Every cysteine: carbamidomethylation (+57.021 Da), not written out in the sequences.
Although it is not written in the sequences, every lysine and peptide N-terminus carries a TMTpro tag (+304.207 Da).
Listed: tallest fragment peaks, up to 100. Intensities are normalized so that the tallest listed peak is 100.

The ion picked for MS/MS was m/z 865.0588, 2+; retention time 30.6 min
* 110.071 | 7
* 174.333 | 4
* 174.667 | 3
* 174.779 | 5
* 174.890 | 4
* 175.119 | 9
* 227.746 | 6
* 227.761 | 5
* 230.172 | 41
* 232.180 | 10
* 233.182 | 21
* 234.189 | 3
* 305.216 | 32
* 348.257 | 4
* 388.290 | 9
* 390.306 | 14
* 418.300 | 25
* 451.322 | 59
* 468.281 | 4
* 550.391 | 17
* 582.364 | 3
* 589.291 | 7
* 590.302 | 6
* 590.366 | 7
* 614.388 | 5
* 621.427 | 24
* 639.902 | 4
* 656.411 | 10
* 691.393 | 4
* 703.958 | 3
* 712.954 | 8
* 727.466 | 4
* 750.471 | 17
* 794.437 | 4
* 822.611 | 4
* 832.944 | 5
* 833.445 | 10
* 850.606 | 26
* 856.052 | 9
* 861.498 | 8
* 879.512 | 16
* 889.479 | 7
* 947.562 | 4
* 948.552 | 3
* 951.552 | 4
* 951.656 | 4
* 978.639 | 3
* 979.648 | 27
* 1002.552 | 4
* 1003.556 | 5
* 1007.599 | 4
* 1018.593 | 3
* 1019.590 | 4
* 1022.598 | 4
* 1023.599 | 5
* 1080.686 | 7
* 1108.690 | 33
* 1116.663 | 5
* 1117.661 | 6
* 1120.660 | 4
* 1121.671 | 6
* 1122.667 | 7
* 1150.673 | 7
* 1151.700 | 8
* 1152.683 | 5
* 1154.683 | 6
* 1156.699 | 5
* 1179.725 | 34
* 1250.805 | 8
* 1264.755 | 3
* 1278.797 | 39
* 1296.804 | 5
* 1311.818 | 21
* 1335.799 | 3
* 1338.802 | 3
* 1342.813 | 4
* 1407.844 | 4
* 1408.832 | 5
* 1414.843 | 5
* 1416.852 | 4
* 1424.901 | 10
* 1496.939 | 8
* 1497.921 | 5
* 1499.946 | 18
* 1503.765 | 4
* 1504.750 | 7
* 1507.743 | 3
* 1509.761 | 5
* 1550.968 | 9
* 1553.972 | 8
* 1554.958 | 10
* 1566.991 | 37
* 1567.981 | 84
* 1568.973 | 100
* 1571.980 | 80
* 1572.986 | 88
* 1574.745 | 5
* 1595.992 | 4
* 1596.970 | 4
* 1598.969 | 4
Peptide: IKEEAVK, firm, 99%
Mods: only the fixed ones; Error: +3.7 ppm; Bond coverage: 6 of 6; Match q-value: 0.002; Protein: Ribosomal L1 domain-containing protein 1 (RSL1D1, O76021); Protein positions: 434-440; Order taken from the database: none
Assignments: 305.216 -> whole tag | 390.306 -> a1 | 418.300 -> b1 | 451.322 -> y1 | 550.391 -> y2 | 590.366 -> b5++ | 621.427 -> y3 | 639.902 -> b6++ | 656.411 -> y6++ | 691.393 -> KEE internal | 750.471 -> y4 | 822.611 -> a2 | 850.606 -> b2 | 856.052 -> p-H2O++ | 861.498 -> y5-H2O | 879.512 -> y5 | 951.656 -> a3 | 979.648 -> b3 | 1108.690 -> b4 | 1179.725 -> b5 | 1250.805 -> a6 | 1278.797 -> b6 | 1311.818 -> y6

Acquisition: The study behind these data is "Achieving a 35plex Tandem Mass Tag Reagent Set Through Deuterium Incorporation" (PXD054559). Derived from Homo sapiens. Sample conditions: material: cells. Proteins were digested with trypsin. Fragmentation: HCD.